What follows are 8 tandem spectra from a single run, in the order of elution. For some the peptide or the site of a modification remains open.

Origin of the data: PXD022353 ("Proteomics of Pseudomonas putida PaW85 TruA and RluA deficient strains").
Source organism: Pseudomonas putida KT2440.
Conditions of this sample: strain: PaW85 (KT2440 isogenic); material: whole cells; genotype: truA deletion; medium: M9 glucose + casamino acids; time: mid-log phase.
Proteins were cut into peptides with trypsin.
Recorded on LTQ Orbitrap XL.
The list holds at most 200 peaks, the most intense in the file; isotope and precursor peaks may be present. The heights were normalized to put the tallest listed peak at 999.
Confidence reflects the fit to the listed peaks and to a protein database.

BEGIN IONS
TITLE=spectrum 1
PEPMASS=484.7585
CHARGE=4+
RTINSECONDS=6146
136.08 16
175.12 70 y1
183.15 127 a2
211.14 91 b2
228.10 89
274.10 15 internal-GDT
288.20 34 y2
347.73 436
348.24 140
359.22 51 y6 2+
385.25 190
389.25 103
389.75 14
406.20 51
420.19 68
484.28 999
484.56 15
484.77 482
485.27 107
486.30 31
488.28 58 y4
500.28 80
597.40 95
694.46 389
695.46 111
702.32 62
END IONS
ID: IPAAPHLSC[Carbamidomethyl]VGDTKAELR as its M+1 isotope (probable, 90%)
Modifications: carbamidomethylation on C9
Chemical formula: C83H139N25O26S
Monoisotopic mass: 1934.0044 Da
Protein: Methylenetetrahydrofolate reductase (metF, Q88D51)
Species: Pseudomonas putida
Precursor neutral mass: 1935.005 Da (M+1 peak)

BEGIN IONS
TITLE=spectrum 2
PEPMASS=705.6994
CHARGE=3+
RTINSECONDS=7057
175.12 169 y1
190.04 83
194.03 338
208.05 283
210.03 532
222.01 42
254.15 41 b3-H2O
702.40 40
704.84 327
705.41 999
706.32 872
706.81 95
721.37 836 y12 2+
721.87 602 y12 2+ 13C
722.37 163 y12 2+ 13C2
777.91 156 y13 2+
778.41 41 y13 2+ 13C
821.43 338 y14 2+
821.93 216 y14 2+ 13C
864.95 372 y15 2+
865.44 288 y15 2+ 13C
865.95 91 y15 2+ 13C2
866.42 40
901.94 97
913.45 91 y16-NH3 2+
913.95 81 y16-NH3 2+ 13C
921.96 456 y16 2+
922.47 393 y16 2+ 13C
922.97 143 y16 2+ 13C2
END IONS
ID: ASLNSSLPAQLDKVEDRDR as its M+1 isotope (uncertain, 45%) / ASLNSSLPAQLDKVDERDR as its M+1 isotope (uncertain, 45%)
Different peptides fit this precursor.
Precursor neutral mass: 2114.076 Da (M+1 peak)

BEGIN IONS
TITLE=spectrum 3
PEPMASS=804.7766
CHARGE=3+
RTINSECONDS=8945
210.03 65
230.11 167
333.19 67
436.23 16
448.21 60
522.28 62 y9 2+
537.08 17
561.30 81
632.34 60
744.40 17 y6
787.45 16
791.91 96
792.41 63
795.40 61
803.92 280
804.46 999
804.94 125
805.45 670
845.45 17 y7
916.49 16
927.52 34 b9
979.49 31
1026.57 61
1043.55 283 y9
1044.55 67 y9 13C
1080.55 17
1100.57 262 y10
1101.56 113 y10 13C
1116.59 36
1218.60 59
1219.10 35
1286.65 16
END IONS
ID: EKGVATEIVVVSVGPTTAQEQLR as its M+1 isotope (probable, 90%)
Modifications: none
Chemical formula: C104H179N29O36
Monoisotopic mass: 2410.3068 Da
Protein: Electron transfer flavoprotein subunit beta (etfB, Q88F96)
Species: Pseudomonas putida
Precursor neutral mass: 2411.308 Da (M+1 peak)

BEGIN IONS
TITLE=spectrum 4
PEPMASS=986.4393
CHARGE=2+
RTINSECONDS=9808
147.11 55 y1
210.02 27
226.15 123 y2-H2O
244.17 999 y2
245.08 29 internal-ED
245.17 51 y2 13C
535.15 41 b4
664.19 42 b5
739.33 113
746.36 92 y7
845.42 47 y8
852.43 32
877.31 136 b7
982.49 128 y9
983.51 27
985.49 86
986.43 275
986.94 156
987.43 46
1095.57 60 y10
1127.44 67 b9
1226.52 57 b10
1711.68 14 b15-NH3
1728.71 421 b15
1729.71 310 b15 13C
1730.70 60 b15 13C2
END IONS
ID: C[Pyro-carbamidomethyl]FEDENVIHVSNSVDPK (favoured, 70%) / other (outside chance, 30%)
Precursor neutral mass: 1970.864 Da

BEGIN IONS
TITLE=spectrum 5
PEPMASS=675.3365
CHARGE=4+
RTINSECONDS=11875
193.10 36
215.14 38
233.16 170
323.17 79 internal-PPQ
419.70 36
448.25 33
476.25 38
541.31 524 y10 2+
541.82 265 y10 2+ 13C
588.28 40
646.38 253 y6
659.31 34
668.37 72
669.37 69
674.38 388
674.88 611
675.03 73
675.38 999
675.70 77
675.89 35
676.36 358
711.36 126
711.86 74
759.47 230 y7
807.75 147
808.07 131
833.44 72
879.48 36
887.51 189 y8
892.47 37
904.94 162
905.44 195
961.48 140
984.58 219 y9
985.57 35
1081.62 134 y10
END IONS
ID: ANNGDAWVEAGGKEM[Oxidation]APPQISAEVLK (outside chance, 35%) / ANNGDAWVQASGKDMAPPQISAEVLK as its M+1 isotope (outside chance, 15%) / ANN[Deamidated]GDAWVQASGKDMAPPQISAEVLK (outside chance, 5%) / other (uncertain, 45%)
Precursor neutral mass: 2697.317 Da

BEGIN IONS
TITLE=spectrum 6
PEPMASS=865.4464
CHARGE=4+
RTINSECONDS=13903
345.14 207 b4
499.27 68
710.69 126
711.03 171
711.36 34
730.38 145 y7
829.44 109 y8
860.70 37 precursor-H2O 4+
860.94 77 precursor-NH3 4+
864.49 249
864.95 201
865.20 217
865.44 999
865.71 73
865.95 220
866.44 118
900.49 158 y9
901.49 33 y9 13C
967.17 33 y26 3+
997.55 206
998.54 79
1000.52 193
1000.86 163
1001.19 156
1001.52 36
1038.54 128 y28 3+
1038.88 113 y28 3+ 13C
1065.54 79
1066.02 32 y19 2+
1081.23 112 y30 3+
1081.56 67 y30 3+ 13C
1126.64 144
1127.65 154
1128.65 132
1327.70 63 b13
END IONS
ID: DTGALTELLKGLDPN[Deamidated]KDQSYFLHAVGGQEIAR as its M+1 isotope (outside chance, 30%) / DTGALTELLKGLDPNKDQSYFLHAVGGQEIAR as its M+2 isotope (outside chance, 20%) / DTGALTELLKGLDPNKDQ[Deamidated]SYFLHAVGGQEIAR as its M+1 isotope (outside chance, 5%) / other (uncertain, 45%)
Deamidation and a 13C precursor both add about 1 Da.
Precursor neutral mass: 3457.756 Da (M+1 peak)

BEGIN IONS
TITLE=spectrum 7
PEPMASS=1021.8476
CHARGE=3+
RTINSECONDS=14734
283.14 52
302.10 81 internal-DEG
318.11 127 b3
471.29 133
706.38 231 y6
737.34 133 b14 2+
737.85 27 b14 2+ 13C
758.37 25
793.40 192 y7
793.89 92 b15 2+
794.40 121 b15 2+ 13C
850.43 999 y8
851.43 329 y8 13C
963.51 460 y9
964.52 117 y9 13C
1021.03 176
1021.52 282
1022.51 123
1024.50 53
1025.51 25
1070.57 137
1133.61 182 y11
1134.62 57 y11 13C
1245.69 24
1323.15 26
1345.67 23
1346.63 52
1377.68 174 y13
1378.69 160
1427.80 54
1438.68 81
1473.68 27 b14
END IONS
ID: AMDIDGLGEKSVEQLVDEGLIGSPADLYK as its M+1 isotope (probable, 90%)
Modifications: none
Chemical formula: C133H216N32O48S
Monoisotopic mass: 3061.5165 Da
Protein: DNA ligase (ligA, Q88F25)
Species: Pseudomonas putida
Precursor neutral mass: 3062.521 Da (M+1 peak)

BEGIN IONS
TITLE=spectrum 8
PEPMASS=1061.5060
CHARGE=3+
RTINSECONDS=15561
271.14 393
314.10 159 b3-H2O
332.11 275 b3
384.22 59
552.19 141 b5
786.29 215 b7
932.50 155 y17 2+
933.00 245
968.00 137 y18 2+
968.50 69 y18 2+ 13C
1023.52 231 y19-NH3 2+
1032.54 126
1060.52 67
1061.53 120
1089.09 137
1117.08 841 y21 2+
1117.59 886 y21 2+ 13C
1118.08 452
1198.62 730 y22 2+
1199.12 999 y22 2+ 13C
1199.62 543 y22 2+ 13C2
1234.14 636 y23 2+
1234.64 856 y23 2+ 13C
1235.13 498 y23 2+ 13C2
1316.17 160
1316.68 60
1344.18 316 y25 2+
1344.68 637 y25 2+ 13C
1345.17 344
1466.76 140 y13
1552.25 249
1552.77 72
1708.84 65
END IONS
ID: DTDYGYAYGLQAGVIQDITDKASVELGYR as its M+1 isotope (outside chance, 30%) / DTDYGYAYGLQAGVIQ[Deamidated]DITDKASVELGYR (outside chance, 25%) / DTDYGYAYGLQ[Deamidated]AGVIQDITDKASVELGYR (outside chance, 25%) / other (outside chance, 20%)
Protein: Outer membrane protein H1 (oprH, Q88NM2)
Species: Pseudomonas putida
Precursor neutral mass: 3181.496 Da (M+1 peak)